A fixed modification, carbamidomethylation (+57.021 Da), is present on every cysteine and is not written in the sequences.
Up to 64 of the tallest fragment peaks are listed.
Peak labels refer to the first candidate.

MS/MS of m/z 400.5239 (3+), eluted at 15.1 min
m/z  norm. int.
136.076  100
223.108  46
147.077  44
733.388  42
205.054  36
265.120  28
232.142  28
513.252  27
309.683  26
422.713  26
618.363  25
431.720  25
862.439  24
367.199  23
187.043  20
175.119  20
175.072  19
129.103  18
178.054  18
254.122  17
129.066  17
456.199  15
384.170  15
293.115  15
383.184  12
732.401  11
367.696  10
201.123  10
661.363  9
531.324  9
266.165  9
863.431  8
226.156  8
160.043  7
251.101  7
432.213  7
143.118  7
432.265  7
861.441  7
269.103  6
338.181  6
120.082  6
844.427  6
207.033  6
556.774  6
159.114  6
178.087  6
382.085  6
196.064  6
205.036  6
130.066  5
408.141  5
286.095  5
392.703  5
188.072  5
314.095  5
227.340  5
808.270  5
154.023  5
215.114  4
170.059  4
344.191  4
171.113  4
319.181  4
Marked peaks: {"175.119": "y1", "531.324": "y5", "266.165": "y5^2", "862.439": "y8", "431.720": "y8^2", "513.252": "y9^2", "556.774": "y10^2", "175.072": "b2", "844.427": "y8-18", "422.713": "y8-18^2", "147.077": "a2", "136.076": "Imm-Y"}
Plausible peptides:
1) SSYSEDIVGSR | 95%
PTMs: none
Calculated monoisotopic mass: 1198.5466 Da
Bond coverage: 5 of 10
Taxon: Homo sapiens
Neutral mass: 1198.550 Da
Residues the ladder does not order: S4-D6, I7-S10

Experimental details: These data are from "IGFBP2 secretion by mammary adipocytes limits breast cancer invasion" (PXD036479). Organism: Homo sapiens. Sample conditions: material: conditioned medium; extract: GFP-trap immunoprecipitation after DTBP cross-linking. Digestion of the proteins employed trypsin. Tandem mass spectra were obtained on Q Exactive HF by means of HCD fragmentation.